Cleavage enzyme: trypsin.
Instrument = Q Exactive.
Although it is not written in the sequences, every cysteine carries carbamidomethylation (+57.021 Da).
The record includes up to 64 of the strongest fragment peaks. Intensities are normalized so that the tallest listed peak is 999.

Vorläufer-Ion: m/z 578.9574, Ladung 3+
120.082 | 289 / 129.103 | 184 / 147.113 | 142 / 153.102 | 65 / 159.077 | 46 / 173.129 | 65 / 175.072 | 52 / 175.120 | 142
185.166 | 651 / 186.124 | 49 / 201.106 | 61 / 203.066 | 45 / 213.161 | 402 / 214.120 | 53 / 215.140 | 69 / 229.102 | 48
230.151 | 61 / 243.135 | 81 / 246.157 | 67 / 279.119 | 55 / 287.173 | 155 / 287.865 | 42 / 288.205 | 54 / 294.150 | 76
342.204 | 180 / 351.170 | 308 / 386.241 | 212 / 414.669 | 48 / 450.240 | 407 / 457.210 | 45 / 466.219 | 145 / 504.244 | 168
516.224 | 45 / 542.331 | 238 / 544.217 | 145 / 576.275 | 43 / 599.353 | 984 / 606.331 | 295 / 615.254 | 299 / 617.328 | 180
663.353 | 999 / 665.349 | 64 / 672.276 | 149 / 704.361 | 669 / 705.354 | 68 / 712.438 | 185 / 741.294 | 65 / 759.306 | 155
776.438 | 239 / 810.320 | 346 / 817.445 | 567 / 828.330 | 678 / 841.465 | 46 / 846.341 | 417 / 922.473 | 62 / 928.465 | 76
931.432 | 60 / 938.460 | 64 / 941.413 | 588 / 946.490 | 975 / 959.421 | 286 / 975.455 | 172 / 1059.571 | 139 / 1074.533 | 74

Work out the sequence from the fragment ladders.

Precursor: m/z 578.9574; charge: 3+; neutral mass: 1733.850 Da.

y series from the C-terminal end, starting value H2O + H+ (19.018):
y1 147.113: +128.095 = K
y2 294.150: +147.037 = M(+15.99)
y3 351.170: +57.020 = G
y4 450.240: +99.070 = V
y ion 606.331: +156.091 = perhaps R, or G + V (order unknown)
y ion 663.353: +57.022 = G
y ion 776.438: +113.085 = L/I
From the last y ion to the intact peptide (MH+): 958.42 = residues left unassigned

b fragments, read from the N-terminus, starting with one proton (1.007):
b2 203.066: +202.059 = perhaps A + M, or D + S (order unknown)
b ion 544.217: +341.151 = residues left unassigned
b ion 615.254: +71.037 = A
b ion 672.276: +57.022 = G
b ion 759.306: +87.030 = S
b ion 846.341: +87.035 = S
b ion 959.421: +113.080 = L/I

Reading, N- to C-terminus: [gap 202.059][gap 341.151]AGSSLLG[gap 156.091]VGM(+15.99)K (unresolved stretches are given as masses). Any L could be I.

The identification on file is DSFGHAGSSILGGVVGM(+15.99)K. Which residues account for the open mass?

202.059 = DS (calculated 202.059)
341.151 = FGH (calculated 341.149)
156.091 = GV (calculated 156.090)
The peptide's calculated mass is 1733.841 Da.

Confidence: 0.99
Peaks accounted for:
y1 147.113
y2 294.150
y3 351.170
y4 450.240
y6 606.331
y7 663.353
y8 776.438
b2 203.066
b5 544.217
b6 615.254
b7 672.276
b8 759.306
b9 846.341
b10 959.421
y1-H2O 129.103
y2-CH4SO 230.151
y3-CH4SO 287.173
y4-CH4SO 386.241
y6-CH4SO 542.331
y7-CH4SO 599.353
y8-CH4SO 712.438
b8-H2O 741.294
b9-H2O 828.330
b9-H2O 2+ 414.669
b10-H2O 941.413
a2 175.072
a5 516.224
a10 931.432
GGV internal 214.120
immonium F 120.082